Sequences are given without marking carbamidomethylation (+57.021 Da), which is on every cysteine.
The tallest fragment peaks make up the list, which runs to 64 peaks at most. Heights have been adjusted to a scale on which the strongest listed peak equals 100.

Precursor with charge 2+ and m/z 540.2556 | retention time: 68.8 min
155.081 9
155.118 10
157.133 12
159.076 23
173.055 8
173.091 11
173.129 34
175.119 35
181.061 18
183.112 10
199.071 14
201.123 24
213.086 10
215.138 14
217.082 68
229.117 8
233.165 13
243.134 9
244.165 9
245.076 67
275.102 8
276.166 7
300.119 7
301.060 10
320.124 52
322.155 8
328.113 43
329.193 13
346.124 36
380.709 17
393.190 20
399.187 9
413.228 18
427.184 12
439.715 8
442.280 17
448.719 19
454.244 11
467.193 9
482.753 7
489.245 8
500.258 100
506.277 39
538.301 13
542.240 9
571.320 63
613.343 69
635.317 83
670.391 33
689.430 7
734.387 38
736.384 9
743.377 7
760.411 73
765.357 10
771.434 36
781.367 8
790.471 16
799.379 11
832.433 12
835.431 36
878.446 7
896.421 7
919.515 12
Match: DETVELAM[Oxidation]R - high
PTMs: oxidation on M8
Calculated monoisotopic mass: 1078.4965 Da
Precursor mass error: +0.2 ppm
Cleavages seen: 7 of 8
Protein match: Large ribosomal subunit protein uL1 (rplA, O67759)
Precursor neutral mass: 1078.497 Da
Order not fixed by the main ion series: D1-E2
Annotation: 175.119 y1, 217.082 a2, 245.076 b2, 322.155 y2, 328.113 b3-H2O, 329.193 y3-CH4SO, 346.124 b3, 393.190 y3, 427.184 b4-H2O, 489.245 y4-NH3, 506.277 y4, 571.320 y5-CH4SO, 635.317 y5, 670.391 y6-CH4SO, 734.387 y6, 771.434 y7-CH4SO, 835.431 y7

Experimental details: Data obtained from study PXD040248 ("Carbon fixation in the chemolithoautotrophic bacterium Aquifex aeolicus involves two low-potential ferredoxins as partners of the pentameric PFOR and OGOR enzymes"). The sample material stems from Aquifex aeolicus. Recorded for this sample: strain: VF5; material: cells; medium: SME mineral medium with thiosulfate under H2/CO2; time: late exponential phase; extract: total protein extract (5% SDS), S-Trap digestion. enzyme=trypsin. The spectra come from Q Exactive, and fragmentation was by HCD.